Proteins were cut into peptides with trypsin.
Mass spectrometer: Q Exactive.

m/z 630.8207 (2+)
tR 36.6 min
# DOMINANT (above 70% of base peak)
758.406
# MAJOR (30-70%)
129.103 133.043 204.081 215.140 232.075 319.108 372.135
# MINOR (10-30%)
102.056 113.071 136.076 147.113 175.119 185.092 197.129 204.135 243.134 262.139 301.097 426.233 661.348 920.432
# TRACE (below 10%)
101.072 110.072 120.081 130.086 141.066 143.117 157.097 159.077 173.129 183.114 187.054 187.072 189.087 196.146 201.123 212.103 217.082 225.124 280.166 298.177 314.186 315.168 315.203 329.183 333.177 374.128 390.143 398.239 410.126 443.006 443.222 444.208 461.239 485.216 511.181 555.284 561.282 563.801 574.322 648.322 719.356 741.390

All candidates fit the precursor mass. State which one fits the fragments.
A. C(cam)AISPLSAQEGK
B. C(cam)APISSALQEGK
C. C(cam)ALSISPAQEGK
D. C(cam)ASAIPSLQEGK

Choose D, C(cam)ASAIPSLQEGK. The counts of b and y ions that match are 5 for A, 6 for B, 6 for C and 10 for D.

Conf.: confident
Peak assignments: 147.113: y(1) | 204.135: y(2) | 333.177: y(3) | 461.239: y(4) | 574.322: y(5) | 661.348: y(6) | 758.406: y(7) | 232.075: b(2) | 319.108: b(3) | 390.143: b(4) | 129.103: y(1)-H2O | 130.086: y(1)-NH3 | 315.168: y(3)-H2O | 443.222: y(4)-H2O | 444.208: y(4)-NH3 | 301.097: b(3)-H2O | 372.135: b(4)-H2O | 485.216: b(5)-H2O | 133.043: a(1) | 204.081: a(2) | 141.066: AS-H2O internal | 157.097: PS-CO internal | 159.077: AS internal | 173.129: SL-CO internal | 183.114: SL-H2O internal | 185.092: PS internal | 187.072: EG internal | 201.123: SL internal | 280.166: IPS-H2O internal | 298.177: IPS internal | 329.183: SLQ internal | 426.233: PSLQ internal | 101.072: Q immonium | 102.056: E immonium